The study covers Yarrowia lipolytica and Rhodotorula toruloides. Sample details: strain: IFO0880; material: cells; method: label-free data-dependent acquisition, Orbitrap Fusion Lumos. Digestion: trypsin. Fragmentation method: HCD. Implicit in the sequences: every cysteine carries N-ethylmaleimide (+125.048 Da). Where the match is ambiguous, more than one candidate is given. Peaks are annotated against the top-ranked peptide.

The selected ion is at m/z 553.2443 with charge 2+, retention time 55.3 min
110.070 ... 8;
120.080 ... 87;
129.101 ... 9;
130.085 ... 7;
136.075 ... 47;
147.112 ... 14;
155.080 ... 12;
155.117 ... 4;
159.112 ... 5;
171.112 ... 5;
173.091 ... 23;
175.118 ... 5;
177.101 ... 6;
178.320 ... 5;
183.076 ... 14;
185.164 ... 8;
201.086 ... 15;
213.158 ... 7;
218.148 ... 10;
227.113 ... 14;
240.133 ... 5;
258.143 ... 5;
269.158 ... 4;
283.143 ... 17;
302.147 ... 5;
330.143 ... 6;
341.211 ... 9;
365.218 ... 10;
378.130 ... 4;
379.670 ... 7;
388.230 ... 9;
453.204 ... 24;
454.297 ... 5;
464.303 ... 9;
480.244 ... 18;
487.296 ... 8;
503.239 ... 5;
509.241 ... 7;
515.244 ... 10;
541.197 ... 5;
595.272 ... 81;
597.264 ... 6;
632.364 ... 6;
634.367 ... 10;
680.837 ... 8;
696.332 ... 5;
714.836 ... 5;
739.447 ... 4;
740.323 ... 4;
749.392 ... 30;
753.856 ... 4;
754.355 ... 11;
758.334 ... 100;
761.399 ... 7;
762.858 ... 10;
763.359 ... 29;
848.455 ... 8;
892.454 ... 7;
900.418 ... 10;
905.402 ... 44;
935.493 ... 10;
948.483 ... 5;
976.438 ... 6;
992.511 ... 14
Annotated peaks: 120.080 is Imm-F | 129.101 is y1-H2O | 130.085 is y1-NH3 | 136.075 is Imm-Y | 147.112 is y1 | 173.091 is a2 | 183.076 is b2-H2O | 201.086 is b2 | 218.148 is y2 | 330.143 is b3-H2O | 365.218 is y3 | 378.130 is int. DDF | 379.670 is y6^2 | 453.204 is y7^2 | 480.244 is y4 | 595.272 is y5 | 740.323 is y6-H2O | 758.334 is y6 | 905.402 is y7 | 976.438 is y8
Match: EAFYDDFAK
Estimated confidence: 0.99
Molecular formula: C52H68N10O17 | Theoretical neutral mass: 1104.4764 Da | Mass error: -2.1 ppm | Cleavages seen: 8 of 8 | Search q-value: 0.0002
Probably mixed in: LGSVDFVVNR, charge 2, m/z 553.30; its peaks: 171.112 is b2 | 175.118 is y1 | 258.143 is b3 | 388.230 is y3 | 487.296 is y4 | 634.367 is y5 | 749.392 is y6 | 848.455 is y7 | 935.493 is y8 | 992.511 is y9